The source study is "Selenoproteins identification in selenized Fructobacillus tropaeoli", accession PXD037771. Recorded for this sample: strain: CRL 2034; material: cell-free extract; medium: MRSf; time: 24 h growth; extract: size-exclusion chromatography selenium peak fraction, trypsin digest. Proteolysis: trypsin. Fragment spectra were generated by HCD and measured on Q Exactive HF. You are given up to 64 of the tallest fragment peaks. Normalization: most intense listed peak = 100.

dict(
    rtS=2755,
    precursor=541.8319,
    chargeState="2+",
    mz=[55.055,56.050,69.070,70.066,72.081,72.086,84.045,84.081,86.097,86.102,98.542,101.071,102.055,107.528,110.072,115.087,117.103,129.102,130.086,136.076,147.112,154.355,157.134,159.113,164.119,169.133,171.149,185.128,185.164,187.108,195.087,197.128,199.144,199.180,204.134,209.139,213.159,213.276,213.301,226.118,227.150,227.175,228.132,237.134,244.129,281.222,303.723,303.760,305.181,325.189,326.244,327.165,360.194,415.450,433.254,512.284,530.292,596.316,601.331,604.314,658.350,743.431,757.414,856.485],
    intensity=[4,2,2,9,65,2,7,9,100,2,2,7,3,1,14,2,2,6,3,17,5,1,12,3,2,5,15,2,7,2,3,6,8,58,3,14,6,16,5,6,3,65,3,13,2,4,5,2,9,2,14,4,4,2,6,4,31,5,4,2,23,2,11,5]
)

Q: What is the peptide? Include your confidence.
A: ILVVGAPQTGK, confident, 99%

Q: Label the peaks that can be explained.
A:
86.097: imm L/I
227.175: b2
72.081: imm V
199.180: a2
530.292: y5
658.350: y7
171.149: int. VV-CO
326.244: b3
757.414: y8
70.066: imm P
305.181: y3
84.081: imm K-NH3
199.144: int. VV
84.045: imm Q-NH3
101.071: imm Q
185.164: int. LV-CO
213.159: int. LV
226.118: int. PQ
129.102: y1-H2O
856.485: y9
147.112: y1
601.331: y6
327.165: int. PQT
512.284: y5-H2O
204.134: y2
130.086: y1-NH3
228.132: int. VGA
187.108: y2-NH3
325.189: int. VGAP

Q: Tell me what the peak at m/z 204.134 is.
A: At m/z 204.134 the ion is y2, which denotes the last 2 residues (GK), charge 1+.

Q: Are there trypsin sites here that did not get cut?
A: Zero missed sites.

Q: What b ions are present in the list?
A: b2 and b3.

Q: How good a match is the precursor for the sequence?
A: Compared with the calculated m/z (541.8320), the error amounts to -0.3 ppm.